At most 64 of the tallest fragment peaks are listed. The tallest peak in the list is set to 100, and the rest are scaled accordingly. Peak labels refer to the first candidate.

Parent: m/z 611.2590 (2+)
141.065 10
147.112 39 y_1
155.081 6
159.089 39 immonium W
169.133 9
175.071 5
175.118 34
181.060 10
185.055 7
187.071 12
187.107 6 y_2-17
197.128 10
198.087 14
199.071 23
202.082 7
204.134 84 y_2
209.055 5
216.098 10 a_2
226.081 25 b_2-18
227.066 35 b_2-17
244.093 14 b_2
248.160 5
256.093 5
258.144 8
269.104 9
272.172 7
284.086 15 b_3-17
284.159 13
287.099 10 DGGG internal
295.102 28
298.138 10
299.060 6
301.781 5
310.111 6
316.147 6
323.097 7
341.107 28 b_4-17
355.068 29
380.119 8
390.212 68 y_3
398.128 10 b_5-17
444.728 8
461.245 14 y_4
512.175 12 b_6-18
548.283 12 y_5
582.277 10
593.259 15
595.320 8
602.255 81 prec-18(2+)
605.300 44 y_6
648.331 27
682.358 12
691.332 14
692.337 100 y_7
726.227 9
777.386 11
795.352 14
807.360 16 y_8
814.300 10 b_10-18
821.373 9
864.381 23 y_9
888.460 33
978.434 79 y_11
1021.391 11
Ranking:
#1 QDGGGDSGSAWGK - 99%
PTMs: none
Chemical formula: C49H72N16O21
Precursor mass error: -1.9 ppm
Share of listed intensity explained: 61%
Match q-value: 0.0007
Order not fixed by the main ion series: Q1-D2

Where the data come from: Sample origin: Arabidopsis thaliana. The study maps the protein interaction landscape of the plant SnRK1 kinase complex in Arabidopsis. This part holds affinity purification–mass spectrometry runs of GSrhino-tagged SnRK1 subunits and interactors, expressed in cell cultures or seedlings, with some experiments using DSP cross-linking or digitonin. Enzymatic digestion was performed using trypsin.